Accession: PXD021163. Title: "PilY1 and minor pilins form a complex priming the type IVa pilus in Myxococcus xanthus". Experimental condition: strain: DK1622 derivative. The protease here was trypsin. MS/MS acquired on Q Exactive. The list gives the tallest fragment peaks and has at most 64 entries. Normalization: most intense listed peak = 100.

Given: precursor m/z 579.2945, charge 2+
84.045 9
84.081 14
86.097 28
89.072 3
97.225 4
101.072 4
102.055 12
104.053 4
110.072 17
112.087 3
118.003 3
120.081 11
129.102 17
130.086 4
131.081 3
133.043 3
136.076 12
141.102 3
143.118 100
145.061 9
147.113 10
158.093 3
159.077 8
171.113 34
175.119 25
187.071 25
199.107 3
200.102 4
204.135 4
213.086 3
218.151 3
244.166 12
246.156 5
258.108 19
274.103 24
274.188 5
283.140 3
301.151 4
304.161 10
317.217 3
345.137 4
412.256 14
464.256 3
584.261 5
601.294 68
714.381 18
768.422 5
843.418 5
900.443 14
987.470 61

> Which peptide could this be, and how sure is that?
AVSGELPAEER
P(correct): 99%

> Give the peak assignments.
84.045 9 imm E-H2O
84.081 14 ?
86.097 28 imm L/I
89.072 3 ?
97.225 4 ?
101.072 4 ?
102.055 12 imm E
104.053 4 ?
110.072 17 ?
112.087 3 imm R-NH3
118.003 3 ?
120.081 11 ?
129.102 17 ?
130.086 4 ?
131.081 3 ?
133.043 3 ?
136.076 12 ?
141.102 3 ?
143.118 100 a2
145.061 9 internal-SG
147.113 10 ?
158.093 3 y1-NH3
159.077 8 internal-GE-CO
171.113 34 b2
175.119 25 y1
187.071 25 internal-GE
199.107 3 ?
200.102 4 ?
204.135 4 ?
213.086 3 ?
218.151 3 ?
244.166 12 ?
246.156 5 ?
258.108 19 ?
274.103 24 internal-SGE
274.188 5 ?
283.140 3 ?
301.151 4 y5 2+
304.161 10 y2
317.217 3 ?
345.137 4 ?
412.256 14 ?
464.256 3 ?
584.261 5 ?
601.294 68 y5
714.381 18 y6
768.422 5 ?
843.418 5 y7
900.443 14 y8
987.470 61 y9

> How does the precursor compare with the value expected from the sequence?
The theoretical value, m/z 579.2935, yields a relative error of +1.8 ppm.

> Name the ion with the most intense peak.
Peak m/z 143.118 -> a2: the first 2 residues (AV), charge 1+, minus CO.

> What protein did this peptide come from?
Uncharacterized protein (MXAN_2205, Q1DA96), residues 53 to 63.